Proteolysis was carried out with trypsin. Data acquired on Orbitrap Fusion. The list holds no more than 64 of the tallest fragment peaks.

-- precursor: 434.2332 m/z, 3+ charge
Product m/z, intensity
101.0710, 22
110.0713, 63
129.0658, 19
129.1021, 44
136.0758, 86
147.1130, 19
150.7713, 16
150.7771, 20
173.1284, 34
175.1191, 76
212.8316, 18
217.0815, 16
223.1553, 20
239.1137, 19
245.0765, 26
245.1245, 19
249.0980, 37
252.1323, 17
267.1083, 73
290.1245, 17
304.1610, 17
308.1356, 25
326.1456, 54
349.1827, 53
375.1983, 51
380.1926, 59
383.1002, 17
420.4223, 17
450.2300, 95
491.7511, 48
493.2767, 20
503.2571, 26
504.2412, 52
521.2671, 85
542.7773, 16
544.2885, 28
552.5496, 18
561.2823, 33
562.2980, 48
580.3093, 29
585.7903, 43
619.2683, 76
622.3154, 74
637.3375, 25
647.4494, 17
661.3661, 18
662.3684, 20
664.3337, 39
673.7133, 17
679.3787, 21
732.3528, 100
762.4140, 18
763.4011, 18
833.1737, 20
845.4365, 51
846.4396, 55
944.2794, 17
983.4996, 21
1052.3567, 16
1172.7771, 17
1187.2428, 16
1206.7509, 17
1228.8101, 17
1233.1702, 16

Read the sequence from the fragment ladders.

The precursor m/z of 434.2332 at charge 3+ translates to a neutral mass of 1299.678 Da.

y ladder as read from the C-terminus, with water plus a proton (19.018) as the base:
y1 175.1191: +156.1013 = R
y3 349.1827: +174.0636 = a gap (could be A + C, or S + S, in either order)
y4 450.2300: +101.0473 = T
y5 521.2671: +71.0371 = A
y6 622.3154: +101.0483 = T
From the last y ion to the whole peptide (MH+): 678.37 = a stretch that the mass alone does not identify

b series, reading in from the N-terminus, initial value a proton (1.007):
b2 267.1083: +266.1010 = a gap (could be E + H, in either order)
b3 380.1926: +113.0843 = L/I
b4 493.2767: +113.0841 = L/I
b5 580.3093: +87.0326 = S
b6 679.3787: +99.0694 = V

The steps fix <266.1010>LLSVTAT<174.0636>R, where a mass stands for residues that they leave open. Any L could be I.

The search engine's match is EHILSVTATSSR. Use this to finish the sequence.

Gap 266.1010 -> EH (266.102)
Gap 174.0636 -> SS (174.064)
Its calculated mass is 1299.678 Da, and the precursor gives 1299.678.

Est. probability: 99%
Peak labels: 175.1191 y1+; 349.1827 y3+; 450.2300 y4+; 521.2671 y5+; 622.3154 y6+; 267.1083 b2+; 380.1926 b3+; 493.2767 b4+; 580.3093 b5+; 679.3787 b6+; 245.1245 y2-NH3+; 503.2571 y5-H2O+; 504.2412 y5-NH3+; 252.1323 y5-H2O++; 249.0980 b2-H2O+; 562.2980 b5-H2O+; 661.3661 b6-H2O+; 762.4140 b7-H2O+; 239.1137 a2+; 110.0713 H immonium